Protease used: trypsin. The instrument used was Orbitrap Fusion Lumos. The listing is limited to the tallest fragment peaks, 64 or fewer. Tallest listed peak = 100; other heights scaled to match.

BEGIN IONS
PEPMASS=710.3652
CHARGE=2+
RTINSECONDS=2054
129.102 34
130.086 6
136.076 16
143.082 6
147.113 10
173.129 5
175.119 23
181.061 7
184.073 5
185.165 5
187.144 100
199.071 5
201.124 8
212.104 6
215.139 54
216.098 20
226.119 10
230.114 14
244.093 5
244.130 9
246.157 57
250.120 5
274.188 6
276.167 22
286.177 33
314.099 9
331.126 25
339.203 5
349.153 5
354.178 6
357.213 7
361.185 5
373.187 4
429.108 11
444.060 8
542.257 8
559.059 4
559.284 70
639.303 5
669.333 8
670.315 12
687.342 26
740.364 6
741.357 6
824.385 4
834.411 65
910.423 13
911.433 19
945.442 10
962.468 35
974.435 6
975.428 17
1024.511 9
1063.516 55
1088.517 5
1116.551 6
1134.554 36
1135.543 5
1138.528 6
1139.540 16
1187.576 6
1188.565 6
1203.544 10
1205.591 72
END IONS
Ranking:
1) TIAATQFQPTDAR (prob. 0.99)
PTMs: none
Theoretical neutral mass: 1418.7154 Da
Precursor mass error: +0.3 ppm
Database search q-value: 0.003
Measured neutral mass: 1418.716 Da
Peptide ends: one end was not made by the enzyme
Fragment ions: [(143.082, "internal-AA"), (175.119, "y(1)"), (187.144, "a(2)"), (212.104, "internal-TQ-H2O"), (215.139, "b(2)"), (226.119, "internal-QP"), (230.114, "internal-TQ"), (244.130, "internal-AAT"), (246.157, "y(2)"), (286.177, "b(3)"), (339.203, "b(4)-H2O"), (357.213, "b(4)"), (361.185, "y(3)"), (373.187, "internal-FQP"), (542.257, "y(5)-NH3"), (559.284, "y(5)"), (669.333, "y(6)-H2O"), (670.315, "y(6)-NH3"), (687.342, "y(6)"), (834.411, "y(7)"), (945.442, "y(8)-NH3"), (962.468, "y(8)"), (1063.516, "y(9)"), (1116.551, "y(10)-H2O"), (1134.554, "y(10)"), (1187.576, "y(11)-H2O"), (1188.565, "y(11)-NH3"), (1205.591, "y(11)")]